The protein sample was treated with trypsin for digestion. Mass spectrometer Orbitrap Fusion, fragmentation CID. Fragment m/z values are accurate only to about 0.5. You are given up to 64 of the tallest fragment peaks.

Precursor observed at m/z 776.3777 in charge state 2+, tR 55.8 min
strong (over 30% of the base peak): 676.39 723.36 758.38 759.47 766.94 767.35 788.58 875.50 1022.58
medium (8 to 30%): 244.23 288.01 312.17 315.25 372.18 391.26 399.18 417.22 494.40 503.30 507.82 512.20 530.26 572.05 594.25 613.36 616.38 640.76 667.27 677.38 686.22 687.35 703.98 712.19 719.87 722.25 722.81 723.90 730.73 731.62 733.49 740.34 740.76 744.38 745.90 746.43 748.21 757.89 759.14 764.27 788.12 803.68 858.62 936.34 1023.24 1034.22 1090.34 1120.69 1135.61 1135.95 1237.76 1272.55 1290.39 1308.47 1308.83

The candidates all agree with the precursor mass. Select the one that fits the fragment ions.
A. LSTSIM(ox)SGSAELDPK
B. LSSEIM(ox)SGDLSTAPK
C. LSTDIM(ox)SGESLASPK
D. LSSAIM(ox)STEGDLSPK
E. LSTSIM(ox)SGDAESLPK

It is B, LSSEIM(ox)SGDLSTAPK.

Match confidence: 99%
Marked peaks: 244.23 y2, 315.25 y3, 503.30 y5, 616.38 y6, 788.58 y8, 875.50 y9, 1022.58 y10, 1135.61 y11, 676.39 y13^2, 719.87 y14^2, 417.22 b4, 530.26 b5, 677.38 b6, 764.27 b7, 936.34 b9, 746.43 b7-18, 399.18 b4-18 or y4-17, 767.35 prec-18^2